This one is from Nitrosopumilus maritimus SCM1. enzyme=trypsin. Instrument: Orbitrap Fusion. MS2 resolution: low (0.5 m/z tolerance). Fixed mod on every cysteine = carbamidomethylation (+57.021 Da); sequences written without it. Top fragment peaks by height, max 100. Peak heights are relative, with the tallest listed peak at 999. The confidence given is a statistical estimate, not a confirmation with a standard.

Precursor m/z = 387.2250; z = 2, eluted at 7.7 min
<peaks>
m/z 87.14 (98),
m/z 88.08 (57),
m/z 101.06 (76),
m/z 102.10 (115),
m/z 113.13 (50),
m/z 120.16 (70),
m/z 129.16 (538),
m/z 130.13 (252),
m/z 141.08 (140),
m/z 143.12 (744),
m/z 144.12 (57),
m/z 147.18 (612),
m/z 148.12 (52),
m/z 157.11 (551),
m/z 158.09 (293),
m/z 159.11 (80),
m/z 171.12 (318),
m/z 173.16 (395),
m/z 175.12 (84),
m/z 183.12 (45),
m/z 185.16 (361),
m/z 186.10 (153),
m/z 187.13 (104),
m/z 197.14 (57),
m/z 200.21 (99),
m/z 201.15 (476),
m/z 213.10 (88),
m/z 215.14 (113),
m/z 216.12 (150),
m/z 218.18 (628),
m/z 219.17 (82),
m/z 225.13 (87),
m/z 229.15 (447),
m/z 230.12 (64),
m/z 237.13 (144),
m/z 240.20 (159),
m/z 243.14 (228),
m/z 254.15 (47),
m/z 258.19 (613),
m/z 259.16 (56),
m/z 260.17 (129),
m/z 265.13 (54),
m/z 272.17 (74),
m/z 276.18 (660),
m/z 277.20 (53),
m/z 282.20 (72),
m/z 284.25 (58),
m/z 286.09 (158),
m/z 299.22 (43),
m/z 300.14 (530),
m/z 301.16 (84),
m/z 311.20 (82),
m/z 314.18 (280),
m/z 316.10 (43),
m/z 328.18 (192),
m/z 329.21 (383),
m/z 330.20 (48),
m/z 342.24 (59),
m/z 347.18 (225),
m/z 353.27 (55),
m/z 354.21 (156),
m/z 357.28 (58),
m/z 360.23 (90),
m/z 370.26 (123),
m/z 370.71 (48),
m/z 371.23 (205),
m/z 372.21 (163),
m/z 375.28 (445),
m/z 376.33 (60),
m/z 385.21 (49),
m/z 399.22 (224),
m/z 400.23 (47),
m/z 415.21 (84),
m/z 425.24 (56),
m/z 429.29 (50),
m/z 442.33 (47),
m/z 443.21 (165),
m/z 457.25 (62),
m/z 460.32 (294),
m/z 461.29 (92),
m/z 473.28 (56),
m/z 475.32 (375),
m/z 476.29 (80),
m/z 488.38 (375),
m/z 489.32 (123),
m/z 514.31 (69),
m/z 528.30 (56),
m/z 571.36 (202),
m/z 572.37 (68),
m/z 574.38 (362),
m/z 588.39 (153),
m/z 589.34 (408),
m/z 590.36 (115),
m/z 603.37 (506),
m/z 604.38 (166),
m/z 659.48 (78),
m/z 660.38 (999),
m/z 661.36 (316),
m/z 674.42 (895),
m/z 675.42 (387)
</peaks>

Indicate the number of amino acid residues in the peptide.
7 amino acid residues.

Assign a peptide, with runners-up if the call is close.
VADLVEK (confidence 98%)

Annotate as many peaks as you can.
129.16: y1-H2O, 143.12: a2, 147.18: y1, 171.12: b2, 258.19: a3, 276.18: y2, 286.09: b3, 357.28: y3-H2O, 375.28: y3, 376.33: y3 13C, 399.22: b4, 400.23: b4 13C, 488.38: y4, 489.32: y4 13C, 603.37: y5, 604.38: y5 13C, 674.42: y6, 675.42: y6 13C

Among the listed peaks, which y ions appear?
y1, y2, y3, y4, y5 and y6.

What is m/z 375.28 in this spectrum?
m/z 375.28 is labelled y3, which refers to the last 3 residues (VEK), charge 1+.

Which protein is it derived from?
Elongation factor 2 (fusA, A9A4F5), residues 234 to 240.

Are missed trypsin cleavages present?
The peptide contains none.